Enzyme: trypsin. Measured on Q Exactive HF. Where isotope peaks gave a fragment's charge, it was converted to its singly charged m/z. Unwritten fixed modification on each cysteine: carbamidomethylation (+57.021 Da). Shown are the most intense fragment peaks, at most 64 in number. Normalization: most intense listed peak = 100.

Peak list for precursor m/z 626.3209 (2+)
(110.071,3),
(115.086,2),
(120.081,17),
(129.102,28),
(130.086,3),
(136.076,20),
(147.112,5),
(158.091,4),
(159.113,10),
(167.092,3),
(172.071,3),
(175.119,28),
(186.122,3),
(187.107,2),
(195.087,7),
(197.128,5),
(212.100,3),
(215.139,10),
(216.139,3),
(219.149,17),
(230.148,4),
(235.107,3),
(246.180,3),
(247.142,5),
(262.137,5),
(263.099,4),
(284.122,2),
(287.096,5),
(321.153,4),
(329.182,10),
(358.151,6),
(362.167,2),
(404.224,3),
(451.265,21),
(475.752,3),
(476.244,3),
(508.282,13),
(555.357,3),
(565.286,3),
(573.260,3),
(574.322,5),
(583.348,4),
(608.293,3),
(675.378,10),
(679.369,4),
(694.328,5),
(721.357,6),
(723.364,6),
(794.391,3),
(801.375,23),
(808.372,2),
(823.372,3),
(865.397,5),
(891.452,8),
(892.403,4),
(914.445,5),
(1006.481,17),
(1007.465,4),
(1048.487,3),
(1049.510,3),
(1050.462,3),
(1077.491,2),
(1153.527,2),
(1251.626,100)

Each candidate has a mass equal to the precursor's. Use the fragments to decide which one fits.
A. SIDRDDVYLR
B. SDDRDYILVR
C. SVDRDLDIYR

C, that is, SVDRDLDIYR.

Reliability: confident, 99%
Explained peaks:
  136.076 immonium Y
  158.091 y1-NH3
  159.113 a2
  175.119 y1
  187.107 b2
  284.122 b3-H2O
  321.153 y2-NH3
  451.265 y3
  475.752 y7++
  573.260 b5
  679.369 y5
  794.391 y6
  801.375 b7
  914.445 b8
  1048.487 y8-NH3
  1251.626 precursor